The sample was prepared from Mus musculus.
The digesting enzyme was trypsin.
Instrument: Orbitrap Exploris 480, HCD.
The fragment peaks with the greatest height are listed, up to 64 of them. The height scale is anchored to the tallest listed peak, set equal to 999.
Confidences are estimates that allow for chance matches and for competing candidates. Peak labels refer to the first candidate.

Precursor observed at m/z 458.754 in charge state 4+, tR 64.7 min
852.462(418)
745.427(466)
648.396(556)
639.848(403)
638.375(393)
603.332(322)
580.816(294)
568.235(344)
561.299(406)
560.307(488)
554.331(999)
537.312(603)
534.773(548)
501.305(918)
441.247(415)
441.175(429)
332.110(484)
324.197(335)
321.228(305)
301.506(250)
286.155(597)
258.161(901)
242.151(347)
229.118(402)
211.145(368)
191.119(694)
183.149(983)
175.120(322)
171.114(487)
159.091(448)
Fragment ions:
554.331	b5
501.305	y5
537.312	b5-NH3
534.773	y10 2+
332.110	internal SED
852.462	y8
441.247	b4
639.848	y12 2+
638.375	y6
242.151	y5-H2O 2+
Call: KQPSLPLSEDVHPSVAK
Probability correct: 90%
Mods: none
Chemical formula: C81H134N22O26
Monoisotopic mass: 1830.9840 Da
Intensity explained: 37%
Backbone bonds with an ion: 6 of 16
Protein match: BAG family molecular chaperone regulator 5 (Bag5, Q8CI32)
Position in protein: 169-185
Protein's organism: Mus musculus
Order not shown by the fragments: K1-S4, P6-L7, S8-E9, D10-V11, P13-K17